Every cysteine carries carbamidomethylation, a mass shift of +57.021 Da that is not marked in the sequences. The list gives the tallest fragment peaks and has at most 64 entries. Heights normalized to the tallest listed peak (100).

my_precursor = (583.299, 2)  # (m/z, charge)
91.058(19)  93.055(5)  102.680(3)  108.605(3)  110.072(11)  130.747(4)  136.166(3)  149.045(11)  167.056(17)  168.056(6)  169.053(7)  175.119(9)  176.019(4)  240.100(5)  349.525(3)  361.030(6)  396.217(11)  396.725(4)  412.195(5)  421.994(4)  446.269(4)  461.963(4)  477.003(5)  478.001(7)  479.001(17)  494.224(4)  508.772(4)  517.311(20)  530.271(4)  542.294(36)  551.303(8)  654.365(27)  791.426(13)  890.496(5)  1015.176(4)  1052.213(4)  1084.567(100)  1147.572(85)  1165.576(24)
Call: QM[Oxidation]VHHAASLR (99%)
Mods: oxidation on M2 | Monoisotopic mass: 1164.5822 Da | Intensity explained: 22% | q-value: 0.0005 | Order not shown by the fragments: Q1-M2, A7-L9
Peak identities:
91.058(19)[?]  93.055(5)[?]  102.680(3)[?]  108.605(3)[?]  110.072(11)[immonium H]  130.747(4)[?]  136.166(3)[?]  149.045(11)[?]  167.056(17)[?]  168.056(6)[?]  169.053(7)[?]  175.119(9)[y1]  176.019(4)[?]  240.100(5)[?]  349.525(3)[?]  361.030(6)[?]  396.217(11)[y7++]  396.725(4)[?]  412.195(5)[?]  421.994(4)[?]  446.269(4)[y4]  461.963(4)[?]  477.003(5)[?]  478.001(7)[?]  479.001(17)[?]  494.224(4)[b4-H2O]  508.772(4)[?]  517.311(20)[y5]  530.271(4)[?]  542.294(36)[?]  551.303(8)[precursor-CH4SO++]  654.365(27)[y6]  791.426(13)[y7]  890.496(5)[y8]  1015.176(4)[?]  1052.213(4)[?]  1084.567(100)[?]  1147.572(85)[?]  1165.576(24)[?]

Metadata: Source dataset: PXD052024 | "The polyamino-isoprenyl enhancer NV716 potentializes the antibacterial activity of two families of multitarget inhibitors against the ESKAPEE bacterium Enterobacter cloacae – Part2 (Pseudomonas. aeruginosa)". The sample material stems from Pseudomonas aeruginosa BWHPSA046. Recorded for this sample: strain: PAO1; material: total cell lysate; extract: streptavidin enrichment of desthiobiotin-clicked proteins. Enzyme used for proteolysis: trypsin. Acquisition was done on Q Exactive Plus. Peaks come from MaxQuant's processed lists, in which most multiply charged fragments are given as 1+.